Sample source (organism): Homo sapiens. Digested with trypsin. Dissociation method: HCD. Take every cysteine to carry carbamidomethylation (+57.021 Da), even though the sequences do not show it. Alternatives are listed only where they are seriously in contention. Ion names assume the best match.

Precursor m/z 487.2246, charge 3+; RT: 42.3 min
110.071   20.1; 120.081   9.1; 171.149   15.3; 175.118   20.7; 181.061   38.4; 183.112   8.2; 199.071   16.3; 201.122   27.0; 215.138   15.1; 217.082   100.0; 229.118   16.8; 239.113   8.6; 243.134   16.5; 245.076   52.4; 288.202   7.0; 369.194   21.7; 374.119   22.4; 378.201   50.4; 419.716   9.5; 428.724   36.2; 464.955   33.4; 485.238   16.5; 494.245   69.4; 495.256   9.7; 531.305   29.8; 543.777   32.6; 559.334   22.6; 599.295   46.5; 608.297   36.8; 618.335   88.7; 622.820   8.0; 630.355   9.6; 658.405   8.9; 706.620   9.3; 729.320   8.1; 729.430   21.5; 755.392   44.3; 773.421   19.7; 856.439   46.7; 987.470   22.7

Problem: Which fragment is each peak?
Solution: 175.118 [y1 +R]; 531.305 [y4 +GLW]; 618.335 [y5 +S]; 755.392 [y6 +H]; 378.201 [y6^2]; 856.439 [y7 +T]; 428.724 [y7^2]; 987.470 [y8 +M]; 494.245 [y8^2]; 543.777 [y9^2 +V]; 608.297 [y10^2 +E]; 245.076 [b2 +N[Deamidated]E]; 374.119 [b3 +E]; 369.194 [y6-18^2]; 419.716 [y7-18^2]; 485.238 [y8-18^2]; 599.295 [y10-18^2]; 217.082 [a2]; 201.122 [EV-28 internal]; 229.118 [EV internal]; 239.113 [TH internal]; 110.071 [Imm-H]

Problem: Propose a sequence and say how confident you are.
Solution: N[Deamidated]EEVMTHSGLWR - 99%

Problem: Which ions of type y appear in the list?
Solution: y1, y4, y5, y6, y7, y8, y9 and y10.

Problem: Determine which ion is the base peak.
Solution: m/z 217.082, ion a2, the first 2 residues (NE), charge 1+, minus CO.